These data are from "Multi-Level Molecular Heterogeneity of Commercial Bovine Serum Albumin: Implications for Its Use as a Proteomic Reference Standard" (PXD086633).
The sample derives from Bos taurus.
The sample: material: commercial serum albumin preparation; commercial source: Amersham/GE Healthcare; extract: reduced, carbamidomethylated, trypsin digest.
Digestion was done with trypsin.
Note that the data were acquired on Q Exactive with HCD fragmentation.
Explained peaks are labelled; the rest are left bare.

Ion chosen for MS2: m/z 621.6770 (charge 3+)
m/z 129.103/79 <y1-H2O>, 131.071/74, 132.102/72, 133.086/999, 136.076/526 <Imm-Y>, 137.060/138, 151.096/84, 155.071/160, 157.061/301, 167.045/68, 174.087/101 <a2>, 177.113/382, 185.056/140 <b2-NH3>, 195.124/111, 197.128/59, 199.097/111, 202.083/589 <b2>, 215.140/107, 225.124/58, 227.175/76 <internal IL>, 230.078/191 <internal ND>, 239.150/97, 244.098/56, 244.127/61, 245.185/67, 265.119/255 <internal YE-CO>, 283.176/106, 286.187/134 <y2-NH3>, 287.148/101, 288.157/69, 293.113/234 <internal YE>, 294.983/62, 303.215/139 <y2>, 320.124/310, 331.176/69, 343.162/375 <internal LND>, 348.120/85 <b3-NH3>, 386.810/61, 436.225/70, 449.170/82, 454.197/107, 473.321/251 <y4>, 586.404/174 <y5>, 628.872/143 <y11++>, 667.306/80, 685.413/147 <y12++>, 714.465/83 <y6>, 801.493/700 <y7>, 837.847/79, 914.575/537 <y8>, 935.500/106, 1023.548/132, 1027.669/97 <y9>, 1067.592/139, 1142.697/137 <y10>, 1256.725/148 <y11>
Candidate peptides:
#1 SNYELNDILSQLGIRK, probability 99%
PTMs: none | Chemical formula: C81H135N23O27 | Mass error: +10.4 ppm | Explained intensity: 54% | Bond coverage: 11 of 15 | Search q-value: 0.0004 | Measured neutral mass: 1862.009 Da | Order not fixed by the main ion series: S1-N2, Y3-E4, G13-I14, R15-K16